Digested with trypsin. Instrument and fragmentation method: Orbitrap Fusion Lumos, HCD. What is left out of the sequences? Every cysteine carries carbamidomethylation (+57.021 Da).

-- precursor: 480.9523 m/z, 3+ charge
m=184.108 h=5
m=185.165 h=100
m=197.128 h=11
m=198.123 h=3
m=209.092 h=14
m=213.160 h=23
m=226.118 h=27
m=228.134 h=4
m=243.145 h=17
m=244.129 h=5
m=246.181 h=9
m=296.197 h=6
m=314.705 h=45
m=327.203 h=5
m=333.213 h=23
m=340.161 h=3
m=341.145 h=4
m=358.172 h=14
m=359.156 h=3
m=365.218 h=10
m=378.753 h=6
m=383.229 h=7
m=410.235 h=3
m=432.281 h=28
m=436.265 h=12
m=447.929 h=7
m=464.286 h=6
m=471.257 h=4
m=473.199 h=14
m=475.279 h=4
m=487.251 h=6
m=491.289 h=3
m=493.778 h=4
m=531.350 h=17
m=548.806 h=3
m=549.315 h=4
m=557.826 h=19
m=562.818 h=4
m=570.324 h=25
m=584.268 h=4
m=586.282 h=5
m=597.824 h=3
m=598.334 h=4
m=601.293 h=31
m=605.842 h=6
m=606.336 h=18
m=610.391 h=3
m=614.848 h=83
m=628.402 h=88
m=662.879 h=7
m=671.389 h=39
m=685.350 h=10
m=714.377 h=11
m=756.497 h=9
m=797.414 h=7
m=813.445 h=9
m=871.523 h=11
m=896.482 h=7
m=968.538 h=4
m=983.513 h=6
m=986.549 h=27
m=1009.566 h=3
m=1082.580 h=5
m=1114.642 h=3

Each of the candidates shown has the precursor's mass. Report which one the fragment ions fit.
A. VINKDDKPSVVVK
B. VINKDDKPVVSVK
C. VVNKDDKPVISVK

Answer B: VINKDDKPVVSVK. Matched ions (b and y): 21 for A, 23 for B and 5 for C.

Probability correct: 99%
Explained peaks: 185.165 -> a2, 197.128 -> int. PV, 213.160 -> b2, 228.134 -> int. IN, 243.145 -> int. NK, 244.129 -> int. KD, 246.181 -> y2, 296.197 -> int. PVV, 314.705 -> y6^2+, 327.203 -> b3, 333.213 -> y3, 358.172 -> int. NKD, 359.156 -> int. KDD, 378.753 -> y7^2+, 383.229 -> int. PVVS, 410.235 -> y11^3+, 432.281 -> y4, 436.265 -> y8^2+, 447.929 -> y12^3+, 471.257 -> int. INKD, 473.199 -> int. NKDD, 475.279 -> precursor-17^3+, 487.251 -> int. KDDK, 493.778 -> y9^2+, 531.350 -> y5, 549.315 -> y10-17^2+, 557.826 -> y10^2+, 570.324 -> b5, 598.334 -> b11^2+, 605.842 -> y11-18^2+, 606.336 -> y11-17^2+, 610.391 -> y6-18, 614.848 -> y11^2+, 628.402 -> y6, 662.879 -> y12-17^2+, 671.389 -> y12^2+, 685.350 -> b6, 756.497 -> y7, 813.445 -> b7, 871.523 -> y8, 968.538 -> y9-18, 986.549 -> y9, 1009.566 -> b9, 1114.642 -> y10